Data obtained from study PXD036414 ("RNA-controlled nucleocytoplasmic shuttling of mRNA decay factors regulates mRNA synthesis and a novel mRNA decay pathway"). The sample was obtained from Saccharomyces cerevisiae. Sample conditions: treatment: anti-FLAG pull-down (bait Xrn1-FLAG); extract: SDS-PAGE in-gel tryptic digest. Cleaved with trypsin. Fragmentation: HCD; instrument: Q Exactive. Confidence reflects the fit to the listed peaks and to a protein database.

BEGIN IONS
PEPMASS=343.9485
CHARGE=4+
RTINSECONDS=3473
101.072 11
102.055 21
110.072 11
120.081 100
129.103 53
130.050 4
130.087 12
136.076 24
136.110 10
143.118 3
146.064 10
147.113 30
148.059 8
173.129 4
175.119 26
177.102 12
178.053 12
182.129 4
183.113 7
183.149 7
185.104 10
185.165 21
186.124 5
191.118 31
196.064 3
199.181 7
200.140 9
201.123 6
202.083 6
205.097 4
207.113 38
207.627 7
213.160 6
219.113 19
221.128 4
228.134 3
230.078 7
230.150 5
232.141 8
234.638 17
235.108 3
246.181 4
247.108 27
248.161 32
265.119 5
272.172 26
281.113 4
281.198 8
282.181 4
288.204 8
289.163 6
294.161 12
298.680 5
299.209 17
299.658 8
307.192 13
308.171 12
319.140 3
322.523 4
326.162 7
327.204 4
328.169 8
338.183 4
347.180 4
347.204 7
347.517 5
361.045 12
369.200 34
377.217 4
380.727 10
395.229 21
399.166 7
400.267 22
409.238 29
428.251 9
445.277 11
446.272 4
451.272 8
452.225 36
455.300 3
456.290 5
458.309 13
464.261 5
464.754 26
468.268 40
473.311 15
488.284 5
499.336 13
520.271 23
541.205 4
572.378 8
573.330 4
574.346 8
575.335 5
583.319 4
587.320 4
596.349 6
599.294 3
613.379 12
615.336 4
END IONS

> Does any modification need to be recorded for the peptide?
Modifications to report: none.

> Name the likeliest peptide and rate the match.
{"KAVEQGFNVKPR": "99%"}

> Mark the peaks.
101.072 [imm(Q)]; 102.055 [imm(E)]; 120.081 [imm(F)]; 175.119 [y1]; 182.129 [b2-18]; 183.113 [b2-17]; 200.140 [b2]; 272.172 [y2]; 281.198 [b3-18]; 282.181 [b3-17]; 298.680 [y5-17(2+)]; 299.209 [b3]; 307.192 [y5(2+)]; 319.140 [int. GFN]; 380.727 [y6(2+)]; 400.267 [y3]; 409.238 [y7(2+)]; 428.251 [b4]; 464.754 [y8-17(2+)]; 499.336 [y4]; 587.320 [y10(2+)]; 596.349 [y5-17]; 613.379 [y5]

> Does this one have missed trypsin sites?
Cleavage was missed after K1, for a total of 1.